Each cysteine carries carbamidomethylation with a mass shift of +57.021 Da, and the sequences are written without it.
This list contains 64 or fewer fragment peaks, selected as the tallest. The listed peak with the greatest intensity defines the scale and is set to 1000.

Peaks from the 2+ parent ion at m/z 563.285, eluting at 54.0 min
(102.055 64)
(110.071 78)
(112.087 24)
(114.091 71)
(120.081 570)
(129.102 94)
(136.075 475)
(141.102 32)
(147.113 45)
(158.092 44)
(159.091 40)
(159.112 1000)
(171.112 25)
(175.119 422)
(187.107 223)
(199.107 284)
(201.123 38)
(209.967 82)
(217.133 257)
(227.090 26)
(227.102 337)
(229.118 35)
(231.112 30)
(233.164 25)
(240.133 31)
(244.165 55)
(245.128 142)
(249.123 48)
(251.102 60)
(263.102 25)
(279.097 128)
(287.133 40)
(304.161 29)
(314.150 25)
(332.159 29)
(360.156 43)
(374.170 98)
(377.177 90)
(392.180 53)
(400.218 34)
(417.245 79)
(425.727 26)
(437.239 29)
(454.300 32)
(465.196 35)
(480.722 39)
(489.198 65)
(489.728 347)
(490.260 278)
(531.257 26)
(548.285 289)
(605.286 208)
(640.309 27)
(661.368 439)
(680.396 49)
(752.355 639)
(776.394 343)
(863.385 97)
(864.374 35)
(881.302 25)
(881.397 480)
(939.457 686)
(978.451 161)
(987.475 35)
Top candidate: SVYDIMLER (confident)
Elemental formula: C49H80N12O16S; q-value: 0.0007; Order taken from the database: S1-V2
Matched peaks: Imm-E (102.055) | Imm-R-NH3 (112.087) | Imm-Y (136.075) | y1-NH3 (158.092) | a2 (159.112) | y1 (175.119) | b2 (187.107) | int. DI-CO (201.123) | int. DI (229.118) | int. YD-CO (251.102) | int. YD (279.097) | y2-NH3 (287.133) | y2 (304.161) | b3-H2O (332.159) | int. DIM (360.156) | int. YDI (392.180) | y3-NH3 (400.218) | y3 (417.245) | b4 (465.196) | y4-NH3 (531.257) | y4 (548.285) | y5 (661.368) | y6 (776.394) | y7 (939.457)

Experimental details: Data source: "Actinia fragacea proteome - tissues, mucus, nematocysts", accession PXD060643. Organism(s): Actinia fragacea. The sample: extract: SDT buffer protein extract, trypsin digest. The protease used was trypsin. MS used: Q Exactive HF.